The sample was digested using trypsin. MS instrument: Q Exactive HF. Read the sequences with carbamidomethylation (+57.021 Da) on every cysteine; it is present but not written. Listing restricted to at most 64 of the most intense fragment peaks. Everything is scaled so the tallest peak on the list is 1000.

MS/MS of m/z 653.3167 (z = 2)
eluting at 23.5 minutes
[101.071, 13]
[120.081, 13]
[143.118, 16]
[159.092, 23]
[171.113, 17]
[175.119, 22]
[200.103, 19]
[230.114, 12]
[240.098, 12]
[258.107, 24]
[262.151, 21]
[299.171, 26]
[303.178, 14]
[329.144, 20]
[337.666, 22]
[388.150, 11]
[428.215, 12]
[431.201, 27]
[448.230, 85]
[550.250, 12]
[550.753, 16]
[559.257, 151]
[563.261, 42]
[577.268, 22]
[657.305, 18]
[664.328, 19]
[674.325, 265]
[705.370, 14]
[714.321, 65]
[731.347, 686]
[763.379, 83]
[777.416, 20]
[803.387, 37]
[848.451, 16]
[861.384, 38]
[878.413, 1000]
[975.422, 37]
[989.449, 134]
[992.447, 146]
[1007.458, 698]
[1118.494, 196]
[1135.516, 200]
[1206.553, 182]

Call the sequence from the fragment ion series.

Precursor record: m/z 653.3167 | charge 2+ | neutral mass 1304.619 Da.

In the y series, reading runs from the C-terminus and begins at water plus a proton (19.018):
y1 175.119: +156.101 = R
y2 262.151: +87.032 = S
y3 448.230: +186.079 = W
y4 577.268: +129.038 = E
y5 674.325: +97.057 = P
y6 731.347: +57.022 = G
y7 878.413: +147.066 = F
y8 1007.458: +129.045 = E
y9 1135.516: +128.058 = Q
y10 1206.553: +71.037 = A
Step from the final y ion to the whole peptide (MH+): 99.07 = V

Reading from the N-terminal end, the b series starts at a proton (1.007):
b2 171.113: +170.106 = possibly A + V, or G + L/I
b3 299.171: +128.058 = Q
b4 428.215: +129.044 = E

The matching peptide is VAQEFGPEWSR; 1304.615 Da is its calculated mass.

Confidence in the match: firm
Assigned peaks:
- 878.413: y7
- 1007.458: y8
- 731.347: y6
- 674.325: y5
- 1135.516: y9
- 1118.494: y9-NH3
- 1206.553: y10
- 559.257: y4-H2O
- 989.449: y8-H2O
- 448.230: y3
- 714.321: y6-NH3
- 861.384: y7-NH3
- 431.201: y3-NH3
- 299.171: b3
- 258.107: internal QE
- 159.092: W immonium
- 337.666: y5(2+)
- 175.119: y1
- 577.268: y4
- 262.151: y2
- 329.144: internal AQE
- 200.103: internal AQ
- 657.305: y5-NH3
- 171.113: b2
- 143.118: a2
- 120.081: F immonium
- 101.071: Q immonium
- 428.215: b4
- 230.114: internal QE-CO
- 240.098: internal QE-H2O